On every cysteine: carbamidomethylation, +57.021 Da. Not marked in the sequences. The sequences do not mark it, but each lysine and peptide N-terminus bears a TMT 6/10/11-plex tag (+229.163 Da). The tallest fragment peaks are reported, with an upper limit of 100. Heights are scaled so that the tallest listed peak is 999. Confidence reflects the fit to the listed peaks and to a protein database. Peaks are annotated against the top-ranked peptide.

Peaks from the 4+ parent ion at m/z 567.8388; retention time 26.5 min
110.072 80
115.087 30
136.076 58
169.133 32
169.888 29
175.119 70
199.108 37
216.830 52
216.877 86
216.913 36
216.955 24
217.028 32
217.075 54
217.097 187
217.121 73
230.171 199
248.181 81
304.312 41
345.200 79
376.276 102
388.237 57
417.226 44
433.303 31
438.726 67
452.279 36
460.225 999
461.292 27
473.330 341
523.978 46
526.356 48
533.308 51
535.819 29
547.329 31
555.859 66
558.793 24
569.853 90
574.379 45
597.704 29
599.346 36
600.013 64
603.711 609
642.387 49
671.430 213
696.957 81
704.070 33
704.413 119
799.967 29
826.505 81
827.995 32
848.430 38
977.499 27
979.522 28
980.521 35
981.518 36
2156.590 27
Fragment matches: 376.276 y1 +K, 473.330 y2 +P, 574.379 y3 +T, 671.430 y4 +P, 696.957 y9(2+), 603.711 y12(3+) +PYR, 345.200 b1 +D, 460.225 b2 +D, 438.726 b5(2+) +PYR, 533.308 b10(3+), 599.346 b12(3+) +PT, 199.108 internal PT, 417.226 internal PYR, 526.356 internal PAK, 136.076 imm Y, 230.171 intact tag
Peptide: DDPYRPAKPVPTPK - secure
Monoisotopic mass: 2267.3246 Da
Share of listed intensity explained: 60%
Cleavages seen: 7 of 13
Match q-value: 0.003
Species: Rattus norvegicus
Order not fixed by the main ion series: P3-R5, P6-V10

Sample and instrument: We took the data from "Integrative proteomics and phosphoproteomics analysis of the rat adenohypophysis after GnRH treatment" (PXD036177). This sample is of Rattus norvegicus origin. Experimental condition: material: adenohypophysis; multiplexed conditions: negative control and GnRH (gonadorelin) treated. Digestion enzyme: trypsin. Spectra were acquired by HCD fragmentation; the instrument was Q Exactive HF.